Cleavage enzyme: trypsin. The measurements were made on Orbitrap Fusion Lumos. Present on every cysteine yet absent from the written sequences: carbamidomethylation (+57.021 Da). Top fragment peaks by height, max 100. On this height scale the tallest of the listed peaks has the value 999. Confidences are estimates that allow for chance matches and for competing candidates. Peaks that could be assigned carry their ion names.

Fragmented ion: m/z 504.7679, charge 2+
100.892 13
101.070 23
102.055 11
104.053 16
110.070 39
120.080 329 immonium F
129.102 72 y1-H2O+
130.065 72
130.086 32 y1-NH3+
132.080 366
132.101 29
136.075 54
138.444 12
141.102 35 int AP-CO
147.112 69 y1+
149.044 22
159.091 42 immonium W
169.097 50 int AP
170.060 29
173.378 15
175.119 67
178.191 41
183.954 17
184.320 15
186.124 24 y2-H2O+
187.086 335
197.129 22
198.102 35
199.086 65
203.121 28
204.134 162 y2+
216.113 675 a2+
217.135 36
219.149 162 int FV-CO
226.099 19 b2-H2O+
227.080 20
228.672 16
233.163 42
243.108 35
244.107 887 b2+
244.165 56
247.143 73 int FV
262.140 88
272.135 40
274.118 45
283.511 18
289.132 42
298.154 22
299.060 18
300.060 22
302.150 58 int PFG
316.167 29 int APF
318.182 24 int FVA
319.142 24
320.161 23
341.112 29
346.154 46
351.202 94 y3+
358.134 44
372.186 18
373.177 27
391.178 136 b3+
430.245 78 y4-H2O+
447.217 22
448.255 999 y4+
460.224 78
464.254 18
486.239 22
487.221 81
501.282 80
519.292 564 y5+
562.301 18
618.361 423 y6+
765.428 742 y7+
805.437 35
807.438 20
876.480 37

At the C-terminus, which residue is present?
K, lysine.

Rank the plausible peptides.
GWFVAPFGK
Probability: 99%

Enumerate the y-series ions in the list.
y1, y2, y3, y4, y5, y6 and y7.

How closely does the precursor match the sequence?
The mass error is -1.6 ppm, as the calculated m/z is 504.7687.

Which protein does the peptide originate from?
Electrogenic sodium bicarbonate cotransporter 4 (SLC4A5, Q9BY07), residues 818 to 826.